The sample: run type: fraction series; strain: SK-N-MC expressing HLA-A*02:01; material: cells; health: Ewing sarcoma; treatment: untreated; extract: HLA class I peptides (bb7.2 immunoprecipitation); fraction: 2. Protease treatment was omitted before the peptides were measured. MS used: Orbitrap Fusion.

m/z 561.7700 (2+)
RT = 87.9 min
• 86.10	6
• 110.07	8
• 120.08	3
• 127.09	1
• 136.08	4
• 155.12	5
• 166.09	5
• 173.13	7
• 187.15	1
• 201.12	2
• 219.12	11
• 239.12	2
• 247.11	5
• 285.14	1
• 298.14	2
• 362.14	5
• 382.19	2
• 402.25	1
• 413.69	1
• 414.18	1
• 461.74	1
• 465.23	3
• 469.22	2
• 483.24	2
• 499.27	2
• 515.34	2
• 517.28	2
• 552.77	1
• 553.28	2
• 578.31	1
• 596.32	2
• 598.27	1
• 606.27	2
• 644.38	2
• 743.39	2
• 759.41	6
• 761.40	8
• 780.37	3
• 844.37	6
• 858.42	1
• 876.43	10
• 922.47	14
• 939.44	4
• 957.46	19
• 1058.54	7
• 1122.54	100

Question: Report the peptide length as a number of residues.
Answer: The peptide is 9 residues long.

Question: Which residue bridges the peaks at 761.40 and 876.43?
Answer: It works out to 115.03, which fits aspartate (D) (residue mass 115.03).

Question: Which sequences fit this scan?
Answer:
#1 M[+15.9949]VDPFHTLF (99%)

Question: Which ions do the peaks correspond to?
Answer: y1 (166.09), y4 (517.28), y6 (761.40), y7 (876.43), b2 (247.11), b3 (362.14), b5 (606.27), b7 (844.37), b8 (957.46), y4-H2O (499.27), y6-H2O (743.39), y7-H2O (858.42), b3-CH4SO (298.14), b7-CH4SO (780.37), b7-H2O++ (413.69), b8-H2O (939.44), a2 (219.12), precursor-H2O++ (552.77), precursor (1122.54), int(PFH) (382.19), int(PFHT) (483.24), int(PFHTL) (596.32), imm L/I (86.10), imm H (110.07), imm F (120.08)
Apparently also in the isolation window: SLYDELRNL (2+, m/z 561.80): b2 (201.12), y3 (402.25), y4 (515.34), y5 (644.38), y6 (759.41), y7 (922.47)